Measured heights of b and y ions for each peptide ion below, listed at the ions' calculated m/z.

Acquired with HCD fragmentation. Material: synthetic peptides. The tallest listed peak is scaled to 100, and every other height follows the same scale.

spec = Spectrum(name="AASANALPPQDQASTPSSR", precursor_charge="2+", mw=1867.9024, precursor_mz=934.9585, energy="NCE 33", mz_values=[230.114, 415.194, 446.236, 486.231, 547.283, 587.278, 599.315, 634.315, 635.805, 692.347, 705.353, 833.411, 948.438, 1173.549, 1270.602, 1383.686, 1454.723], intensity_values=[2, 4, 9, 11, 2, 5, 6, 3, 52, 1, 2, 9, 2, 7, 100, 6, 1], ann=["b3", "b5", "y4", "b6", "y5", "y11++", "b7", "y6", "y12++", "y13++", "y7", "y8", "y9", "y11", "y12", "y13", "y14"])

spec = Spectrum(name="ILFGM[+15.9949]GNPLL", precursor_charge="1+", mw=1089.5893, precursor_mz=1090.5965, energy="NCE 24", mz_values=[342.239, 456.282, 513.303, 578.301, 635.322, 660.339, 717.360, 749.365, 846.418, 864.428, 959.502, 977.512], intensity_values=[7, 4, 1, 10, 7, 4, 29, 100, 11, 34, 48, 3], ann=["y3", "y4", "y5", "b5", "b6", "y6", "y7", "b7", "b8", "y8", "b9", "y9"])

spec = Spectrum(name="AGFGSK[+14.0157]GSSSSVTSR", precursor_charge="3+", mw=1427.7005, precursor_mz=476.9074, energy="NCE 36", mz_values=[129.066, 175.119, 231.637, 262.151, 276.134, 363.199, 462.267, 505.267, 548.783, 549.299, 562.298, 577.294, 619.320, 636.331, 650.828, 679.339, 706.352, 723.363, 793.384, 810.395, 867.417, 880.416, 1009.527], intensity_values=[15, 17, 1, 11, 1, 61, 29, 20, 17, 36, 3, 100, 4, 16, 50, 71, 5, 10, 4, 8, 50, 1, 4], ann=["b2", "y1", "y4++", "y2", "b3", "y3", "y4", "y10++", "y11++", "y5", "b6", "y12++", "b7", "y6", "y13++", "y14++", "b8", "y7", "b9", "y8", "y9", "b10", "y10"])

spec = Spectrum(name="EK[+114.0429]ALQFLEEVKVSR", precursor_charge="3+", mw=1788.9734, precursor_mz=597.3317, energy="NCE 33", mz_values=[175.119, 245.161, 262.151, 294.695, 359.216, 361.219, 416.222, 423.738, 443.225, 480.280, 489.314, 553.814, 588.383, 617.843, 674.385, 684.367, 709.904, 717.425, 808.438, 830.973, 831.436, 846.468, 944.520, 959.552, 1073.563, 1106.620, 1234.679], intensity_values=[10, 7, 13, 7, 6, 33, 3, 14, 7, 23, 52, 42, 42, 32, 35, 10, 66, 57, 5, 4, 14, 100, 3, 48, 3, 37, 6], ann=["y1", "y4++", "y2", "y5++", "y6++", "y3", "b6++", "y7++", "b3", "y8++", "y4", "y9++", "y5", "y10++", "y11++", "b5", "y12++", "y6", "b13++", "y13++", "b6", "y7", "b7", "y8", "b8", "y9", "y10"])

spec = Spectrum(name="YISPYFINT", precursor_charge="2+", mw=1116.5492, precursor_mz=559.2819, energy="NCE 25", mz_values=[120.066, 234.108, 277.155, 347.193, 364.187, 494.261, 624.303, 754.377, 771.371, 841.409, 884.455, 998.498], intensity_values=[51, 84, 82, 12, 33, 13, 15, 18, 100, 31, 38, 10], ann=["y1", "y2", "b2", "y3", "b3", "y4", "b5", "y6", "b6", "y7", "b7", "b8"])

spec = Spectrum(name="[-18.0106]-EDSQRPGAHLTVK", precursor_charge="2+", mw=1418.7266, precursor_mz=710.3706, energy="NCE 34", mz_values=[147.113, 246.181, 314.098, 347.229, 442.157, 460.313, 480.718, 537.260, 587.784, 597.341, 598.258, 637.318, 752.332, 822.483, 823.369, 960.428, 1073.512, 1174.560, 1273.628], intensity_values=[26, 20, 2, 28, 2, 10, 100, 32, 54, 16, 20, 14, 4, 12, 31, 34, 15, 6, 3], ann=["y1", "y2", "b3", "y3", "b4", "y4", "b9++", "b10++", "b11++", "y11++", "b5", "b12++", "b7", "y8", "b8", "b9", "b10", "b11", "b12"])

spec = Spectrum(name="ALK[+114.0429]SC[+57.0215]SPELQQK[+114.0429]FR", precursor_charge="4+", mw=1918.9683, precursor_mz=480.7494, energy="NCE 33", mz_values=[175.119, 185.128, 214.137, 257.653, 322.187, 387.212, 410.725, 416.223, 427.266, 467.267, 494.232, 514.298, 531.788, 564.325, 580.315, 623.831, 674.329, 692.384, 747.362, 761.361, 820.442, 933.526, 987.456, 1062.569, 1159.622], intensity_values=[23, 27, 3, 3, 64, 3, 3, 3, 23, 7, 2, 7, 4, 56, 88, 9, 10, 100, 4, 10, 69, 59, 8, 26, 7], ann=["y1", "b2", "b3++", "b4++", "y2", "y8+++", "y5++", "y9+++", "b3", "y6++", "b8++", "b4", "y7++", "y3", "y8++", "y9++", "b5", "y4", "y11++", "b6", "y5", "y6", "b8", "y7", "y8"])

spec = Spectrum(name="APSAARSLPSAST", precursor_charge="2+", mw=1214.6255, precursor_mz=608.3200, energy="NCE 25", mz_values=[120.066, 169.097, 207.098, 256.129, 327.166, 377.714, 426.240, 462.219, 469.756, 505.275, 548.791, 554.305, 572.801, 754.421, 889.474, 938.505, 960.511, 1009.543, 1047.543, 1096.575], intensity_values=[12, 11, 41, 12, 5, 5, 7, 74, 27, 44, 43, 4, 23, 100, 5, 20, 7, 60, 21, 9], ann=["y1", "b2", "y2", "b3", "b4", "b8++", "b9++", "y5", "b10++", "b11++", "b12++", "b6", "y12++", "b8", "y9", "b10", "y10", "b11", "y11", "b12"])

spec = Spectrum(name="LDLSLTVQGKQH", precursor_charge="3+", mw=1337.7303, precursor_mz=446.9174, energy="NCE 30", mz_values=[156.077, 229.118, 284.135, 299.159, 342.202, 348.693, 399.217, 412.230, 429.234, 455.759, 469.252, 499.275, 542.318, 555.817, 597.310, 613.330, 643.366, 696.379, 797.426, 910.510, 997.543], intensity_values=[68, 100, 11, 8, 5, 15, 46, 18, 35, 48, 73, 94, 6, 60, 51, 36, 6, 58, 81, 14, 21], ann=["y1", "b2", "y2", "y5++", "b3", "y6++", "y7++", "y3", "b4", "y8++", "y4", "y9++", "b5", "y10++", "y5", "y11++", "b6", "y6", "y7", "y8", "y9"])